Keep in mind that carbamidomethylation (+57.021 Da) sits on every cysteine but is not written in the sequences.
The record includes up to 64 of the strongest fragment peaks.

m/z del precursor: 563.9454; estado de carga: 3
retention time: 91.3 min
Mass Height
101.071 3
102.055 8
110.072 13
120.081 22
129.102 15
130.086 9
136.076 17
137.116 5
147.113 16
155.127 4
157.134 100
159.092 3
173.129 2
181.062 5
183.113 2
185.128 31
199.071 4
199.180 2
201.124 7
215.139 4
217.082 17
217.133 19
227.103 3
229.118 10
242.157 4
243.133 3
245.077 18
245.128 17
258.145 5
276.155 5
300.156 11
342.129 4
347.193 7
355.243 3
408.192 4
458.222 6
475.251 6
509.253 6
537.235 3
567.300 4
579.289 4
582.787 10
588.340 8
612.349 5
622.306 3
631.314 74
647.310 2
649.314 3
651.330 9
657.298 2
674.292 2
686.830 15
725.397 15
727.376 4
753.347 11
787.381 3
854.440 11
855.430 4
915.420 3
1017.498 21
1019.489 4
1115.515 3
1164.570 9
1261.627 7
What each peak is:
mz,ion
157.134,a2
631.314,y10++
185.128,b2
120.081,F immonium
1017.498,y8
217.133,internal PF-CO
245.077,internal DE
217.082,internal DE-CO
136.076,Y immonium
245.128,internal PF
147.113,y1
725.397,y6
686.830,y11-H2O++
129.102,y1-H2O
110.072,H immonium
854.440,y7
753.347,y12++
300.156,b3
582.787,y9++
229.118,internal LD
130.086,y1-NH3
1164.570,y9
588.340,y5
102.055,E immonium
1261.627,y10
347.193,y3
201.124,internal LD-CO
475.251,y4
458.222,y4-NH3
509.253,y8++
276.155,y2
258.145,y2-H2O
408.192,internal PFY
342.129,internal DEP
537.235,internal EPFY
787.381,internal PFYEHL
227.103,internal EP
101.071,Q immonium
622.306,y10-H2O++
674.292,internal PFYEH
Possible sequences:
1. ALDEPFYEHLQAEK [firm]
Modified residues: none
Formula: C77H112N18O25
Bond coverage: 12 of 13
Protein match: Thrombospondin-2 (THBS2, P35442)
Precursor neutral mass: 1688.814 Da
Residues the ladder does not order: A1-L2

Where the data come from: Taxonomy: Homo sapiens. The data were collected using HCD fragmentation.